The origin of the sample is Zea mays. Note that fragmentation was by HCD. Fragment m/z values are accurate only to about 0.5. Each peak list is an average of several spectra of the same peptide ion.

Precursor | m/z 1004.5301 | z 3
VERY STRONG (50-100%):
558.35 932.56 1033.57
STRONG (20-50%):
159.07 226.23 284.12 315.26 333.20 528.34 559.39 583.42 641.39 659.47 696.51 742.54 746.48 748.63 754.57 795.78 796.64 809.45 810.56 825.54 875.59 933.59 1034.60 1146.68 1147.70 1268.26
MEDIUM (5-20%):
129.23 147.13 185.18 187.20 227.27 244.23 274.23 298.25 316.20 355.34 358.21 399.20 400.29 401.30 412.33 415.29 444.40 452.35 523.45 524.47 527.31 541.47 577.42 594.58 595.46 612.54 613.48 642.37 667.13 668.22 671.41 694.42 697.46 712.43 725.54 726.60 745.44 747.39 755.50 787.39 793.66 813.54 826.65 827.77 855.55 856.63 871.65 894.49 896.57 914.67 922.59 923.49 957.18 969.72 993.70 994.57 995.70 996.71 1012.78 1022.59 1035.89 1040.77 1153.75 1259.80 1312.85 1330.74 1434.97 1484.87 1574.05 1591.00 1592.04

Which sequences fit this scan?
SVPADMLLLAGSAIVNEAILTGESTPQWK, confident

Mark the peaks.
558.35 y4, 1033.57 y9, 932.56 y8, 1146.68 y10, 641.39 y5-H2O, 284.12 b3, 333.20 y2, 746.48 y6, 1147.70 y10 M+1, 1034.60 y9 M+1, 875.59 y7, 559.39 y4 M+1, 659.47 y5, 315.26 y2-H2O, 1259.80 y11, 1040.77 b21^2, 1330.74 y12, 452.35 b5-H2O, 129.23 y1-H2O, 922.59 b9-H2O, 187.20 b2, 747.39 y6 M+1, 787.39 y14^2, 355.34 b4, 147.13 y1